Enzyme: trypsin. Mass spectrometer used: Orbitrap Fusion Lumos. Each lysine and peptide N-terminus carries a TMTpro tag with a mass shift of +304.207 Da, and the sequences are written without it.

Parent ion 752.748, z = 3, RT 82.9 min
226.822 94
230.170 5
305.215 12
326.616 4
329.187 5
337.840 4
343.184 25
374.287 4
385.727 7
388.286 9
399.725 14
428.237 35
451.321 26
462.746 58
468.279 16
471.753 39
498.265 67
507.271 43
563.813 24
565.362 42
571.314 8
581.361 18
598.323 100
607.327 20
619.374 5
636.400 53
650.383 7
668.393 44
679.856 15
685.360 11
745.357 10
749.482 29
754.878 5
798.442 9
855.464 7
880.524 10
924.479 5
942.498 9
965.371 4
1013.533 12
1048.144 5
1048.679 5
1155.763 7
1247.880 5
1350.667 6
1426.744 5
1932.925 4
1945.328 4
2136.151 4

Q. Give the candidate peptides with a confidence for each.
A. HENLGSALSYMLANK
Posterior probability: 0.99

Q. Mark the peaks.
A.
y1: 451.321
y2: 565.362
y3: 636.400
y4: 749.482
y5: 880.524
b2: 571.314
b3: 685.360
b3^2+: 343.184
b4: 798.442
b4^2+: 399.725
b5: 855.464
b5^2+: 428.237
b6: 942.498
b6^2+: 471.753
b7: 1013.533
b7^2+: 507.271
b8^2+: 563.813
b9^2+: 607.327
y3-17: 619.374
b6-18: 924.479
b6-18^2+: 462.746
b7-18^2+: 498.265
b9-18^2+: 598.323
b10-18^2+: 679.856
whole tag: 305.215